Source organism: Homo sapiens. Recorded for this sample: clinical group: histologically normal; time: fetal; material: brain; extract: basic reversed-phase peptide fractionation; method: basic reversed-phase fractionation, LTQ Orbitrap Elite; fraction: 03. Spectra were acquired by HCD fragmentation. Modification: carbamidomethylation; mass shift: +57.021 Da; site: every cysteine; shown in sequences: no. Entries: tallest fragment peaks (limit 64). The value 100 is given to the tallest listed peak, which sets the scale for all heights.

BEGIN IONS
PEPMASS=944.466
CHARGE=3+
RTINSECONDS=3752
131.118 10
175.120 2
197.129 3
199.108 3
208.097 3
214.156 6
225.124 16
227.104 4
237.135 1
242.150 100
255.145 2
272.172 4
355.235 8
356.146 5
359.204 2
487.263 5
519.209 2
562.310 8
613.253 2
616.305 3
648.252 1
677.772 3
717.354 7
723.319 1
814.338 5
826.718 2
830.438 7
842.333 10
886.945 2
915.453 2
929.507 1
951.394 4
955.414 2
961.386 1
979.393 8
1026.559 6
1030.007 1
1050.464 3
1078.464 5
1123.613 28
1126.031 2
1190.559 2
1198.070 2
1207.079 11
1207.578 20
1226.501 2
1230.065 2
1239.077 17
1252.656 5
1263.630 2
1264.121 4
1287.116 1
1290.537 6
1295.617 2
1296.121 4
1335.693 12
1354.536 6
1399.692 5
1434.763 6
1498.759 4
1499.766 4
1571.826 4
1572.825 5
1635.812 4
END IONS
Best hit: IQIPEEYEGHHVM[Oxidation]EPPVITEQSPR (prob. 99%)
Modifications: oxidation on M13; Molecular formula: C124H191N33O41S; Monoisotopic mass: 2830.3596 Da; Explained intensity: 80%; Bond coverage: 20 of 23; From protein: Neural cell adhesion molecule L1 (L1CAM, P32004); Residues: 20-43; Protein's organism: Homo sapiens; Order not shown by the fragments: I1-Q2, E6-E8
Interpreted peaks: 175.120 y1+; 197.129 int PV; 199.108 int PE-CO; 214.156 a2+; 225.124 b2-NH3+; 227.104 int PE; 237.135 int HV; 242.150 b2+; 255.145 y2-NH3+; 272.172 y2+; 355.235 b3+; 356.146 int PEE; 359.204 y3+; 487.263 y4+; 519.209 int PEEY; 562.310 y10++; 616.305 y5+; 648.252 int PEEYE; 717.354 y6+; 830.438 y7+; 886.945 y15++; 915.453 y16++; 929.507 y8+; 1026.559 y9+; 1123.613 y10+; 1126.031 y19++; 1190.559 y20++; 1207.079 y21-CH4SO++; 1207.578 y21-CH4SO++ isotope; 1230.065 y21-H2O++; 1239.077 y21++; 1252.656 y11+; 1287.116 y22-NH3++; 1295.617 y22++; 1296.121 y22++ isotope; 1335.693 y12-CH4SO+; 1399.692 y12+; 1434.763 y13-CH4SO+; 1498.759 y13+; 1499.766 y13+ isotope; 1571.826 y14-CH4SO+; 1572.825 y14-CH4SO+ isotope; 1635.812 y14+